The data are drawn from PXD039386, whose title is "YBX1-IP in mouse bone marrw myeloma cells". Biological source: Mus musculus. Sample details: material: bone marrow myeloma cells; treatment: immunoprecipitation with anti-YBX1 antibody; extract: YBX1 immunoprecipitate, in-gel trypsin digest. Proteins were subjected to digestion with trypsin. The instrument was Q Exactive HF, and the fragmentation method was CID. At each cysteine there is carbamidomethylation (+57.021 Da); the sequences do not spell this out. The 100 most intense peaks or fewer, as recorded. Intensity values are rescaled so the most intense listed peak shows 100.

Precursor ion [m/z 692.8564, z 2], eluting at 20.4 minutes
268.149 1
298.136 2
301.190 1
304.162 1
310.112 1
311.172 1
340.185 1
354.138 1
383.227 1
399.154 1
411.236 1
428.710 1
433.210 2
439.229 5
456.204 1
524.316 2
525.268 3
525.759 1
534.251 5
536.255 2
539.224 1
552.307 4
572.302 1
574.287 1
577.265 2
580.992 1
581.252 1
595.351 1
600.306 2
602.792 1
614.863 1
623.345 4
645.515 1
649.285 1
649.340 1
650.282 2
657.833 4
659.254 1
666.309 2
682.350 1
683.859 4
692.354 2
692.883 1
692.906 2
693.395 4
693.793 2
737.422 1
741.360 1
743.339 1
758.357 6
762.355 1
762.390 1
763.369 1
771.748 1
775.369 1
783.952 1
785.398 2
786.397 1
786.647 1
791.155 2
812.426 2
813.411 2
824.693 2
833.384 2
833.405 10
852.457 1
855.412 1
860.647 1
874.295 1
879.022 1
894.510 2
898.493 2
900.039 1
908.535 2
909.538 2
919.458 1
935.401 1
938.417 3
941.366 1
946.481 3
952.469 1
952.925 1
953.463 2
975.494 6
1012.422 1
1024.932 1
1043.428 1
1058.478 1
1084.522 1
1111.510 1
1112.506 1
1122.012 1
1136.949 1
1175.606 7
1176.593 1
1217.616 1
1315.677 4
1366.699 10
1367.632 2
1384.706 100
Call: QVT(-h2o)QLAIDTEER
Posterior probability: 0.25
Alternatives: another sequence or form 0.75
Fragment ions:
m/z 304.162: y2
m/z 433.210: y3
m/z 534.251: y4
m/z 649.285: y5
m/z 762.355: y6
m/z 833.405: y7
m/z 946.481: y8
m/z 311.172: b3
m/z 439.229: b4
m/z 552.307: b5
m/z 623.345: b6
m/z 411.236: a4
m/z 524.316: a5
m/z 595.351: a6
m/z 683.859: precursor-H2O²⁺
m/z 1384.706: precursor